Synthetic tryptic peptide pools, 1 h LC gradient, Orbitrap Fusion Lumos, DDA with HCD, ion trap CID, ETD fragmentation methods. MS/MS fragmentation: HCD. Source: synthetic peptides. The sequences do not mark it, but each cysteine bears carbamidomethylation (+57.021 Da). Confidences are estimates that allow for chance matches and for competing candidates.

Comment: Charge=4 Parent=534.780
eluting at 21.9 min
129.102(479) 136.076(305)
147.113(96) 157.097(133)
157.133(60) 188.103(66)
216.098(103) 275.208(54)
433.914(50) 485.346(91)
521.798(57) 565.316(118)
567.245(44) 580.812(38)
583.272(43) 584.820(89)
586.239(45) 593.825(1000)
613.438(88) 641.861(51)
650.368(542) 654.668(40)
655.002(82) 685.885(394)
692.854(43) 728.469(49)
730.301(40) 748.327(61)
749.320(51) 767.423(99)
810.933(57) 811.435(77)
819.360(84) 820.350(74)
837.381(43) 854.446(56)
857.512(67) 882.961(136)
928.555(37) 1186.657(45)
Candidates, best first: {"GVNTGSSYALGSNAEDKPIKK": "confident"}
Formula: C91H150N26O33; Cleavages seen: 17 of 20; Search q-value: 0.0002
Interpreted peaks:
y1	147.11
y2	275.21
y4	485.35
y5	613.44
y6	728.47
y7	857.51
y8	928.56
y9^2+	521.80
y10^2+	565.32
y11	1186.66
y11^2+	593.83
y12^2+	650.37
y12^3+	433.91
y13^2+	685.89
y14^2+	767.42
y15^2+	810.93
y16^2+	854.45
y17^2+	882.96
b2	157.10
b9	837.38
y11-H2O^2+	584.82
y12-NH3^2+	641.86
b8-H2O	748.33
b8-NH3	749.32
b9-H2O	819.36
b9-NH3	820.35
a2	129.10
internal NT-CO	188.10
internal NT	216.10
imm(Y)	136.08
y15^2+ iso1	811.44